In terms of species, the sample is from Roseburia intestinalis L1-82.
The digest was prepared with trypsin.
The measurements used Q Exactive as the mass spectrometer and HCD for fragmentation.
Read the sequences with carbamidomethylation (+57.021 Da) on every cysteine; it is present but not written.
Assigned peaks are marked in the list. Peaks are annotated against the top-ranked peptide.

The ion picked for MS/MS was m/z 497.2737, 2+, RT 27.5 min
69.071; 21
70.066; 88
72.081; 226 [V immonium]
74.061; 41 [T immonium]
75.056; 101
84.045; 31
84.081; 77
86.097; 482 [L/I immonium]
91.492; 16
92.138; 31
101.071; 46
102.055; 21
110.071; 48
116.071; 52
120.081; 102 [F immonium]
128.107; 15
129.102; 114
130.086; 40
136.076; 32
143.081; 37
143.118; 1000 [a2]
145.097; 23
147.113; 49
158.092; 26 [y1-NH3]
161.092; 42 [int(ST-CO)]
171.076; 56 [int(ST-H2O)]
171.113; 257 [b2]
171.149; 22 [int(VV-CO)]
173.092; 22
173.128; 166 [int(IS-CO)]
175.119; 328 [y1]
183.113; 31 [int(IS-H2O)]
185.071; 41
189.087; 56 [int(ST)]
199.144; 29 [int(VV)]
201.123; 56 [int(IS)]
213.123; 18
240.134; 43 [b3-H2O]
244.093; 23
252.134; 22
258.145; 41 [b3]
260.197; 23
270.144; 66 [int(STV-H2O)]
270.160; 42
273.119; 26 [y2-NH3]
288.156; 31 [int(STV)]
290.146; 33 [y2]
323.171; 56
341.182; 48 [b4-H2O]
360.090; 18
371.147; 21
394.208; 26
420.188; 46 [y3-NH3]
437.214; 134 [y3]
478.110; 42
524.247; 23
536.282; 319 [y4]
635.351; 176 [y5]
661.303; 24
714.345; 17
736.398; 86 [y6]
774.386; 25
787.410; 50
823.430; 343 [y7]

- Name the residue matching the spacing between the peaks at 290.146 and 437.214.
  Gap: 147.068 | Match: phenylalanine (F) | Residue mass: 147.068

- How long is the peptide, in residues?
  Peptide length = 9 residues.

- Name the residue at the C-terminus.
  Arginine, symbol R.

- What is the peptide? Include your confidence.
  GISTVVFDR (very strong)

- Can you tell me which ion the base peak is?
  That's a2 at m/z 143.118, in other words the first 2 residues (GI), charge 1+, minus CO.

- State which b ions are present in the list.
  b2 and b3.